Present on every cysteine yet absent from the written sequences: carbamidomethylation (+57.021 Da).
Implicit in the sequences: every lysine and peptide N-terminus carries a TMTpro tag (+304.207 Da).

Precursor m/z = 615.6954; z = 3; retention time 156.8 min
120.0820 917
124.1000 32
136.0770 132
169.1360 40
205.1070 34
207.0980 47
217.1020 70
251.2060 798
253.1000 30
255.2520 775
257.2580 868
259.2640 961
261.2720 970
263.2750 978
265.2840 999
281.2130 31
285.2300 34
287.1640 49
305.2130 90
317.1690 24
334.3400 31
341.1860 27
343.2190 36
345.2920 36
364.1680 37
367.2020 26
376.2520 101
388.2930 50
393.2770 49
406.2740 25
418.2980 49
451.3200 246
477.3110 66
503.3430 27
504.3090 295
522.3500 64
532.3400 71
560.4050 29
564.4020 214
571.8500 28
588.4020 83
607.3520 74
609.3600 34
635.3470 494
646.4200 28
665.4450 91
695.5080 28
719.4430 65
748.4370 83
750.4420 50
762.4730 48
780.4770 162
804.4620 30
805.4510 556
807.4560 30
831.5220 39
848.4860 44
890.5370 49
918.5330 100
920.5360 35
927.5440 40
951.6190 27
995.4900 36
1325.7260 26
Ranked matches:
#1 AQMLGLFDTLK | 99%
Modifications: only the fixed ones; Elemental formula: C72[13C]14H143N15[15N]4O22S; Theoretical neutral mass: 1844.0727 Da; Precursor error: -4.5 ppm; Share of listed intensity explained: 31%; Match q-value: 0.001; Protein: Neuroblastoma-amplified sequence isoform X1 (Nbas, A0A9J7G9A5); Stretches of unproven order: none
Marked peaks:
y1 451.3200
y2 564.4020
y3 665.4450
y4 780.4770
y5 927.5440
b1 376.2520
b2 504.3090
b3 635.3470
b4 748.4370
b5 805.4510
b6 918.5330
y4-18 762.4730
a3 607.3520
a6 890.5370
immonium F 120.0820
cleaved tag 305.2130

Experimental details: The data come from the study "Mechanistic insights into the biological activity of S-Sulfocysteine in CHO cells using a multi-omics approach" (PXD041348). Source organism: Cricetulus griseus. Cell pellets lysed in RIPA, reduced/alkylated, on-bead trypsin digestion (KingFisher), TMTpro 16plex labeling, mixed, high-pH reversed-phase fractionation; nanoLC on Aurora C18 column with timsTOF Pro in DDA-PASEF positive mode. Conditions of this sample: run type: fraction series; strain: CHO-K1 GS; material: cells; extract: tryptic peptides, high pH reversed-phase fraction; fraction: fraction 4. Proteolysis: trypsin. The measurements were made on timsTOF Pro.